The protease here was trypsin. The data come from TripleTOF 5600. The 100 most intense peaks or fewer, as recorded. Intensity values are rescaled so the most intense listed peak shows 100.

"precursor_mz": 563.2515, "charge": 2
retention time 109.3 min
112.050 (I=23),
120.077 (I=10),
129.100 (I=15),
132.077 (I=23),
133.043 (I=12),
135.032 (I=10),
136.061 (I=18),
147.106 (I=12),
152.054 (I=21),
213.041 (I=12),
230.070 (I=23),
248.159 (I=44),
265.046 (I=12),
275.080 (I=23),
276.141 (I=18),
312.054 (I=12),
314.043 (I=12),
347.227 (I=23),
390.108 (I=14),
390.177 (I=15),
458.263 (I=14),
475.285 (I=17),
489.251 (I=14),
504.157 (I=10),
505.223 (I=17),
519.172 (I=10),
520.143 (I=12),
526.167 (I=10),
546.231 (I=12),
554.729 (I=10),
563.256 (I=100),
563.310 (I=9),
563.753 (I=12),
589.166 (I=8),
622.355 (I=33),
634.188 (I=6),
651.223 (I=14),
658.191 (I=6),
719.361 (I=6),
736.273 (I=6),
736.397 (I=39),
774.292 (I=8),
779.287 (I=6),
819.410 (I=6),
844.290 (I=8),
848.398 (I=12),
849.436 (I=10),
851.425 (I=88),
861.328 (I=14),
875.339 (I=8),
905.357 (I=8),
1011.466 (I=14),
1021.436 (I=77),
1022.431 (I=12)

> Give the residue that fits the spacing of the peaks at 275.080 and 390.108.
The peaks are 115.028 apart, matching aspartate (D) with residue mass 115.027.

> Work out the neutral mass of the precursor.
The calculation (m/z − 1.00728) × 2 returns 1124.488 Da.

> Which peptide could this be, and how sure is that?
NC[Carbamidomethyl]DNFQVTK
P(correct): 0.99
Alternatives: none

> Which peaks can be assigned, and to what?
- y2, 248.159
- y3, 347.227
- y4, 475.285
- y5, 622.355
- y6, 736.397
- y7, 851.425
- y8, 1011.466
- b2, 275.080
- b3, 390.108
- b4, 504.157
- b5, 651.223
- b6, 779.287
- y4-NH3, 458.263
- y6-NH3, 719.361
- b5-NH3, 634.188
- b7-NH3, 861.328
- precursor-NH3++, 554.729
- precursor++, 563.256
- NFQ internal, 390.177
- Imm-C(cam), 133.043
- precursor++ 13C, 563.753

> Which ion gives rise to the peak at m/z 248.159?
For m/z 248.159, the assignment is y2: the last 2 residues (TK), charge 1+.